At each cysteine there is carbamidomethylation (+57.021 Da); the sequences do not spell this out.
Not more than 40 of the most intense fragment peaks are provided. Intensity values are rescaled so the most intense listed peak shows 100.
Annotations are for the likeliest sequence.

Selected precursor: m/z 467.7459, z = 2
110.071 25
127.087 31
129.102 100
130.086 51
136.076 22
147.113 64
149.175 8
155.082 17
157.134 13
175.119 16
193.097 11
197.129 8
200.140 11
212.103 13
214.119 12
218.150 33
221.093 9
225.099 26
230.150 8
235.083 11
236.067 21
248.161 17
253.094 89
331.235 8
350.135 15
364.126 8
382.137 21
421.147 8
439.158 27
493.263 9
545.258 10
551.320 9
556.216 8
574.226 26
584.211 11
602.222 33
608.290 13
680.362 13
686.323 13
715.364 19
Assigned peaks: 129.102 = y1-H2O; 130.086 = y1-NH3; 147.113 = y1; 214.119 = b2; 230.150 = y2-H2O; 248.161 = y2; 493.263 = y5; 608.290 = y6
Assignment: VNIN(+0.98)SASTK, 0.99
Modifications: deamidation on N4; Calculated monoisotopic mass: 933.4767 Da; Error: +0.6 ppm; Matched intensity: 32%; Order not fixed by the main ion series: V1-N2, S5-S7

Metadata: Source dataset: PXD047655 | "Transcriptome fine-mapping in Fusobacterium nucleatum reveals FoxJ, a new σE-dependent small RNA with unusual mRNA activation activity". Sample origin: Fusobacterium nucleatum subsp. nucleatum ATCC 23726. The sample: strain: ATCC 23726; material: cells; genome: NZ_CP028109.1. Digestion of the proteins employed trypsin. The fragmentation method was HCD, and the measurements were made on Orbitrap Fusion.